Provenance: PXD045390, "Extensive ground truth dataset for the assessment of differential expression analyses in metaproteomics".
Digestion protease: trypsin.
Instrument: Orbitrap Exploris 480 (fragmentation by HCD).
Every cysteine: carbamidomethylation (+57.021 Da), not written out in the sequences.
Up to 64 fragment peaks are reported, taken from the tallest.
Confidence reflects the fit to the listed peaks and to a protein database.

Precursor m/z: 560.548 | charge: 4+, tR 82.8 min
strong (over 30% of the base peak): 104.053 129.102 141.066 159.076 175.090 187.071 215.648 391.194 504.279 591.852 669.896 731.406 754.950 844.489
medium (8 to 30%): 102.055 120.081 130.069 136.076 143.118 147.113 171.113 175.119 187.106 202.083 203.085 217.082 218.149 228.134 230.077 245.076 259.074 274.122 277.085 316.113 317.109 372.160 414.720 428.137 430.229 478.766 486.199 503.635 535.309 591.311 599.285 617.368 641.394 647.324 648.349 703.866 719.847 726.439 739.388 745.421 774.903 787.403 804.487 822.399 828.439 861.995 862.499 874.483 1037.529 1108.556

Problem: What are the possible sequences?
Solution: ADESNDVGLGVLIKPADDVRR (confident)

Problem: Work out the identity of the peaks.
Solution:
m/z 102.06: imm. E
m/z 159.08: a2
m/z 175.12: y1
m/z 187.07: b2
m/z 215.65: y3²⁺
m/z 228.13: int(GLG)
m/z 316.11: b3
m/z 317.11: int(SND)
m/z 414.72: y7²⁺
m/z 478.77: y8²⁺
m/z 503.64: y14³⁺
m/z 535.31: y9²⁺
m/z 591.85: y10²⁺
m/z 669.90: y12²⁺
m/z 726.44: y13²⁺
m/z 754.95: y14²⁺
m/z 804.49: y15²⁺
m/z 828.44: y7
m/z 862.00: y16²⁺
m/z 862.50: y16²⁺+i
Probably mixed in: MAALNAAYEAIEKER, 3+, precursor 560.62. Ions: b2 203.09, b3 274.12, y6 745.42, y8 1037.53, y9 1108.56